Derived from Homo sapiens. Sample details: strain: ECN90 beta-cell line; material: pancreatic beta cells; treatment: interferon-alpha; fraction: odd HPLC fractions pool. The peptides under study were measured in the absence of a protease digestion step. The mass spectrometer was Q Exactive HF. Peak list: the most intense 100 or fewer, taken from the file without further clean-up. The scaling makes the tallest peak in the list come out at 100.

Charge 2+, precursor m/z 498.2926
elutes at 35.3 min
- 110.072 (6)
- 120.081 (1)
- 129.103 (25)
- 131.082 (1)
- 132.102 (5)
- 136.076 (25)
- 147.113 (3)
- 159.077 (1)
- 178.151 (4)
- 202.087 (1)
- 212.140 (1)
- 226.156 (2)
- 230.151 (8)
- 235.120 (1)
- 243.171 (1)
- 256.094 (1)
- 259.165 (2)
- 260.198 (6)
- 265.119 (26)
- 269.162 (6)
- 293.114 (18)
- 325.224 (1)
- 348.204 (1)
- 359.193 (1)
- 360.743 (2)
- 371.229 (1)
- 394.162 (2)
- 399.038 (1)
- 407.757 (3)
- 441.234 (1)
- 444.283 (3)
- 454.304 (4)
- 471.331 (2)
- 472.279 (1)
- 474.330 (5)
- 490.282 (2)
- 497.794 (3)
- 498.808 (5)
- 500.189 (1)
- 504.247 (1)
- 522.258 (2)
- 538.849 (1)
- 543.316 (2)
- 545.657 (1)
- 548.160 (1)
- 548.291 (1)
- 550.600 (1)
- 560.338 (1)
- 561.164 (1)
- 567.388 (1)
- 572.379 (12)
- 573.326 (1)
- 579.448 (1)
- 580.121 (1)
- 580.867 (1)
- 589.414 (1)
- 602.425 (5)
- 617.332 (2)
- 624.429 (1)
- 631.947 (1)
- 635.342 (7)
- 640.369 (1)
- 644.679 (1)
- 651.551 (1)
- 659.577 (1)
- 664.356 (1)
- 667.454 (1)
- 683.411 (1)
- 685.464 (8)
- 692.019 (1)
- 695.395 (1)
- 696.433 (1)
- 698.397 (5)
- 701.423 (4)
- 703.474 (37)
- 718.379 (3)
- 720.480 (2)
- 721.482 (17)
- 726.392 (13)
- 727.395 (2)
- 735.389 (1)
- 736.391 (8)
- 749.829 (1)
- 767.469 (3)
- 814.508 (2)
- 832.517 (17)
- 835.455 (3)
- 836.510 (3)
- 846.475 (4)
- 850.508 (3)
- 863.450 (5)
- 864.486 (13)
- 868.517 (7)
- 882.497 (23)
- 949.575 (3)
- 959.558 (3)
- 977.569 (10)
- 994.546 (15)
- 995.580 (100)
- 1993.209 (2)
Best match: YETKITKI (confidence 0.99)
Mods: none
Chemical formula: C46H78N10O14
Calculated monoisotopic mass: 994.5699 Da
Precursor error: +0.8 ppm
Matched intensity: 55%
Bond coverage: 7 of 7
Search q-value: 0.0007
Species: Homo sapiens
Fragment annotation: 132.102 is y1, 136.076 is imm. Y, 243.171 is y2-NH3, 260.198 is y2, 265.119 is a2, 293.114 is b2, 359.193 is int(ETK), 394.162 is b3, 407.757 is y7-H2O^2, 444.283 is int(TKIT), 471.331 is int(KITK), 472.279 is int(ETKI), 474.330 is y4, 504.247 is b4-H2O, 522.258 is b4, 602.425 is y5, 617.332 is b5-H2O, 635.342 is b5, 685.464 is y6-H2O, 703.474 is y6, 718.379 is b6-H2O, 736.391 is b6, 814.508 is y7-H2O, 832.517 is y7, 846.475 is b7-H2O, 864.486 is b7, 995.580 is precursor
Likely interfering peptide: KTAELPPLK/2 at m/z 498.81, with 147.113 is y1, 230.151 is b2, 454.304 is y4, 543.316 is b5, 567.388 is y5, 640.369 is b6, 696.433 is y6, 767.469 is y7, 850.508 is b8, 868.517 is y8